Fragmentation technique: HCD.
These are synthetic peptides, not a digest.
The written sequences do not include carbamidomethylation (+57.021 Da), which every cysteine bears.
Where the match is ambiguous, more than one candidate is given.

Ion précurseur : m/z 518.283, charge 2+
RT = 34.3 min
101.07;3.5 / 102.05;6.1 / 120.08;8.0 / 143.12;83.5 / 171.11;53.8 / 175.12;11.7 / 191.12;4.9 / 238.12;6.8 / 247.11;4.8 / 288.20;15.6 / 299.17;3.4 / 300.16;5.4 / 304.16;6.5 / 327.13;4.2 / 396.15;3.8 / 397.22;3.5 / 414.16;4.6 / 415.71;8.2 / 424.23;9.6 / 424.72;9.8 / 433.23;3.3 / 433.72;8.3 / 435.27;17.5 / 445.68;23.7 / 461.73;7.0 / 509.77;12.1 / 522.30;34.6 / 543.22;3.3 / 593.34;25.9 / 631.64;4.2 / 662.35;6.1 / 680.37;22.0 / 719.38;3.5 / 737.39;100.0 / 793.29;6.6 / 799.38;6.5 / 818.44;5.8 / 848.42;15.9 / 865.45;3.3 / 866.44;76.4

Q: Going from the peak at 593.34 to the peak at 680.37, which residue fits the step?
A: The residue mass of serine (S) is 87.03, which matches the gap of 87.03.

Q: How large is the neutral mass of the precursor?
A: 1034.551 Da, from (m/z − 1.00728) × 2.

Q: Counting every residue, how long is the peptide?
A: Its length is 10 residues.

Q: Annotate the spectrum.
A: imm. Q 101.07; imm. F 120.08; a(2) 143.12; b(2) 171.11; y(1) 175.12; y(2) 288.20; b(3) 299.17; y(8)-H2O^2 424.23; y(8)^2 433.23; y(3) 435.27; precursor-NH3^2 509.77; y(4) 522.30; y(5) 593.34; y(6) 680.37; y(7)-H2O 719.38; y(7) 737.39; y(8)-NH3 848.42; y(8) 865.45

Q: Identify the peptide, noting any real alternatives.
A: GLQGSASFLR
P(correct): 0.99

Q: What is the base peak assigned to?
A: At m/z 737.39 the ion is y(7), which denotes the last 7 residues (GSASFLR), charge 1+.

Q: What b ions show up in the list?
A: b2 and b3.

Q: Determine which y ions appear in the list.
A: y1, y2, y3, y4, y5, y6, y7 and y8.